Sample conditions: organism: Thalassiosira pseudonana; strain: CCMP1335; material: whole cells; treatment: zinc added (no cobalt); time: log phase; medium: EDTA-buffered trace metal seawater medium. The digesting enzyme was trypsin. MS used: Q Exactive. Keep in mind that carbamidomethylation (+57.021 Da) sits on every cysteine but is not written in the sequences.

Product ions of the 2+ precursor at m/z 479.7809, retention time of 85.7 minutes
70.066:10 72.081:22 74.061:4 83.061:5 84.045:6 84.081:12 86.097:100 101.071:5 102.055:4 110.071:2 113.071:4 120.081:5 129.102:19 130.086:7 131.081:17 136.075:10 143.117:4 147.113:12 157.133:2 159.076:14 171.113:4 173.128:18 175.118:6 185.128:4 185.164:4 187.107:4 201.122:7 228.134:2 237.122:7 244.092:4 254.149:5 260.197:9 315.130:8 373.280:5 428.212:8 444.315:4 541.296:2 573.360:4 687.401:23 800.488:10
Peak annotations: [(147.11, "y1 +K"), (260.20, "y2 +L"), (373.28, "y3 +I"), (444.32, "y4 +A"), (573.36, "y5 +E"), (687.40, "y6 +N"), (800.49, "y7 +I"), (159.08, "b2 +AS"), (129.10, "y1-18"), (130.09, "y1-17"), (254.15, "b3-18"), (131.08, "a2"), (157.13, "internal-AI-28"), (173.13, "internal-SI-28"), (185.13, "internal-AI"), (201.12, "internal-SI"), (228.13, "internal-IN"), (244.09, "internal-NE"), (315.13, "internal-NEA"), (428.21, "internal-INEA"), (84.05, "immonium E-18"), (84.08, "immonium K-17"), (86.10, "immonium L/I"), (102.06, "immonium E")]
Top candidate: ASINEAILK
Certainty: 99%
Modifications: none | Elemental formula: C42H75N11O14 | Source protein: phosphatidyl-N-methylethanolamine N-methyltransferase (THAPS_6817, B5YMK1)